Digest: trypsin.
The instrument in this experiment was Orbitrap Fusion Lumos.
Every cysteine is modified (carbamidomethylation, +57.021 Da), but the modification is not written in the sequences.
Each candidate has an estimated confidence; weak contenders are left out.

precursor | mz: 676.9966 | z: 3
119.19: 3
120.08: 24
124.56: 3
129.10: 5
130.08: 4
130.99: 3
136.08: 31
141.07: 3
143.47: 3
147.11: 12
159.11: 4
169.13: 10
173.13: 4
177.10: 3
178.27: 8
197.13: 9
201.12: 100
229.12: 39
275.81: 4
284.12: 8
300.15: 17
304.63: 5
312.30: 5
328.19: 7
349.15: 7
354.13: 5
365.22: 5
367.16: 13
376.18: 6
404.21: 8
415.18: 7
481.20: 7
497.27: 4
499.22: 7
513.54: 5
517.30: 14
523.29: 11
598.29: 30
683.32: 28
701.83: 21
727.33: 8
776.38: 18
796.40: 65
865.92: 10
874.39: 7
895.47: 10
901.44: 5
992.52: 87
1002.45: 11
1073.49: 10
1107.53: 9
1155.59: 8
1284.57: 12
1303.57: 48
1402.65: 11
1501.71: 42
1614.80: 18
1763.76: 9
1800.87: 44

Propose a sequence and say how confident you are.
(pyro)-QATTNVEFYPVLCGTAFK
P(correct): 99%

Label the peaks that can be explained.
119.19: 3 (?)
120.08: 24 (imm F)
124.56: 3 (?)
129.10: 5 (y1-18)
130.08: 4 (y1-17)
130.99: 3 (?)
136.08: 31 (imm Y)
141.07: 3 (?)
143.47: 3 (?)
147.11: 12 (y1)
159.11: 4 (?)
169.13: 10 (?)
173.13: 4 (?)
177.10: 3 (?)
178.27: 8 (?)
197.13: 9 (?)
201.12: 100 (?)
229.12: 39 (?)
275.81: 4 (?)
284.12: 8 (b3)
300.15: 17 (?)
304.63: 5 (?)
312.30: 5 (?)
328.19: 7 (?)
349.15: 7 (?)
354.13: 5 (?)
365.22: 5 (y3)
367.16: 13 (b4-18)
376.18: 6 (internal-VEF)
404.21: 8 (?)
415.18: 7 (?)
481.20: 7 (b5-18)
497.27: 4 (?)
499.22: 7 (b5)
513.54: 5 (?)
517.30: 14 (?)
523.29: 11 (y5)
598.29: 30 (b6)
683.32: 28 (y6)
701.83: 21 (?)
727.33: 8 (b7)
776.38: 18 (?)
796.40: 65 (y7)
865.92: 10 (?)
874.39: 7 (b8)
895.47: 10 (y8)
901.44: 5 (?)
992.52: 87 (y9)
1002.45: 11 (?)
1073.49: 10 (?)
1107.53: 9 (?)
1155.59: 8 (y10)
1284.57: 12 (?)
1303.57: 48 (?)
1402.65: 11 (?)
1501.71: 42 (?)
1614.80: 18 (?)
1763.76: 9 (?)
1800.87: 44 (?)

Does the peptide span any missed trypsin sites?
None.

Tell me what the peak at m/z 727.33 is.
At m/z 727.33: b7, corresponding to the first 7 residues (QATTNVE), charge 1+.